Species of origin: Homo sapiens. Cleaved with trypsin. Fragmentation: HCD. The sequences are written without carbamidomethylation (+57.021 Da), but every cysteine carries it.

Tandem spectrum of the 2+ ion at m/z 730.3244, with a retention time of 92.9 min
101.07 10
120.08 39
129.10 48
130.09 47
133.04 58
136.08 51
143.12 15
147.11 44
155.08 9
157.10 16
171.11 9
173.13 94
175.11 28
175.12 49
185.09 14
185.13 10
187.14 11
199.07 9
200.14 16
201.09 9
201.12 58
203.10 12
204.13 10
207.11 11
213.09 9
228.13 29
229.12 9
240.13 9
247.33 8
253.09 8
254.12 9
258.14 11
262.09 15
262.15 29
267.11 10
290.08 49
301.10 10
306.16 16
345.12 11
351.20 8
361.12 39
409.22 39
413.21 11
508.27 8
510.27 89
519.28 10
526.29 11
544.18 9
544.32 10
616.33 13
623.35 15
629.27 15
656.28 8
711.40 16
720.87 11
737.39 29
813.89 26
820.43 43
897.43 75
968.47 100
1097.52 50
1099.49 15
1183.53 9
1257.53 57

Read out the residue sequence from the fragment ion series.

Since the precursor at m/z 730.3244 has charge 2+, its neutral mass is 1458.634 Da.

y series, reading in from the C-terminus, initial value water plus a proton (19.018):
y1 175.12: +156.10 = R
y2 262.15: +87.03 = S
y3 409.22: +147.07 = F
y4 510.27: +101.05 = T
y5 623.35: +113.08 = L/I
y6 737.39: +114.04 = N
y7 897.43: +160.04 = C(+57.02)
y8 968.47: +71.04 = A
y9 1097.52: +129.05 = E
End of the y ladder to MH+: 362.12 = an unread stretch

Putting the steps together: (362.12 Da)EACNLTFSR. This is not a full sequence. I and L are not distinguished.

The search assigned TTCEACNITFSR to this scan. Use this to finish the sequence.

TTC[Carbamidomethyl] accounts for the 362.12 gap (calc. 362.126).
Total: 1458.623 Da calculated, 1458.634 Da from the precursor.

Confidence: 0.90
Assignments:
* 120.08 = immonium F
* 133.04 = immonium C(cam)
* 175.11 = a2
* 175.12 = y1
* 185.09 = b2-H2O
* 200.14 = int(NI-CO)
* 201.09 = int(EA)
* 203.10 = b2
* 228.13 = int(NI)
* 262.09 = int(TC)
* 262.15 = y2
* 290.08 = int(CE)
* 345.12 = b3-H2O
* 361.12 = int(CEA)
* 409.22 = y3
* 510.27 = y4
* 623.35 = y5
* 629.27 = y10(2+)
* 737.39 = y6
* 897.43 = y7
* 968.47 = y8
* 1097.52 = y9
* 1257.53 = y10